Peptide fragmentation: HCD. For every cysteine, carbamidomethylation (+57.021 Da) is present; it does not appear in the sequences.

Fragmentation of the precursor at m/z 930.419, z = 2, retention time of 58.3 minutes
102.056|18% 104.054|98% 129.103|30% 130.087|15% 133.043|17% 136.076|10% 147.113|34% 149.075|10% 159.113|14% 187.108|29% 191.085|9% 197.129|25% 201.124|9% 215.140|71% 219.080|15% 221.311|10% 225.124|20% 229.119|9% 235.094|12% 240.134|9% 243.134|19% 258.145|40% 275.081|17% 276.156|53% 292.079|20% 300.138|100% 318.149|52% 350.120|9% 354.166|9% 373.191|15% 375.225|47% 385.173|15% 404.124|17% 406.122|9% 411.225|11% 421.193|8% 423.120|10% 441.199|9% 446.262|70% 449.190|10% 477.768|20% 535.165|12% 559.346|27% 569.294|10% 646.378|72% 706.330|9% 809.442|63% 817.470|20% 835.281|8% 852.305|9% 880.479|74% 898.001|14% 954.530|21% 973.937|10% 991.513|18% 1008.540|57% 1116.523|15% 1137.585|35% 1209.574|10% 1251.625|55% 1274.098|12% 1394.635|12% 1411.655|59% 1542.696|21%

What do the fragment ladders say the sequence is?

Since the precursor at m/z 930.419 has charge 2+, its neutral mass is 1858.823 Da.

From the C-terminus, the y series, with water plus one proton (19.018) as its origin:
y1 147.113: +128.095 = K
y2 276.156: +129.043 = E
y3 375.225: +99.069 = V
y4 446.262: +71.037 = A
y5 559.346: +113.084 = L/I
y6 646.378: +87.032 = S
y7 809.442: +163.064 = Y
y8 880.479: +71.037 = A
y9 1008.540: +128.061 = Q
y10 1137.585: +129.045 = E
y11 1251.625: +114.040 = N
y12 1411.655: +160.030 = C(+57.02)
y13 1542.696: +131.041 = M
Step from the last y ion to MH+: 317.13 = tentatively M + W, order unknown

b ladder, starting at 1.007 for a proton, read from the N-terminus:
b2 187.108: +186.101 = tentatively S + V, order unknown
b3 318.149: +131.041 = M
b4 449.190: +131.041 = M
b 852.305: +403.115 = a stretch that the mass alone does not identify

Together the steps give [gap 186.101]MMCNEQAYSLAVEK, with each open stretch written as its mass. Read L as L or I.

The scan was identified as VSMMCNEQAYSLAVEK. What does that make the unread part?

VS weighs 186.100, for the gap of 186.101.
Calculated mass 1858.826 Da; observed 1858.823 Da.

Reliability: 99%
Fragment matches: 300.138 b3-H2O | 104.054 immonium M | 880.479 y8 | 646.378 y6 | 446.262 y4 | 809.442 y7 | 1411.655 y12 | 1008.540 y9 | 1251.625 y11 | 276.156 y2 | 318.149 b3 | 375.225 y3 | 258.145 y2-H2O | 1137.585 y10 | 147.113 y1 | 129.103 y1-H2O | 187.108 b2 | 559.346 y5 | 1542.696 y13 | 292.079 internal-MC | 991.513 y9-NH3 | 102.056 immonium E | 133.043 immonium C(cam) | 275.081 internal-CN | 404.124 internal-CNE | 130.087 y1-NH3 | 219.080 internal-SM | 159.113 a2 | 1394.635 y12-NH3 | 535.165 internal-MCNE | 423.120 internal-MMC | 569.294 y10(2+) | 136.076 immonium Y | 449.190 b4 | 229.119 internal-VE | 706.330 y12(2+) | 852.305 b7 | 201.124 internal-SL | 406.122 internal-MCN | 191.085 internal-SM-CO | 350.120 internal-SMM | 835.281 b7-NH3 | 421.193 a4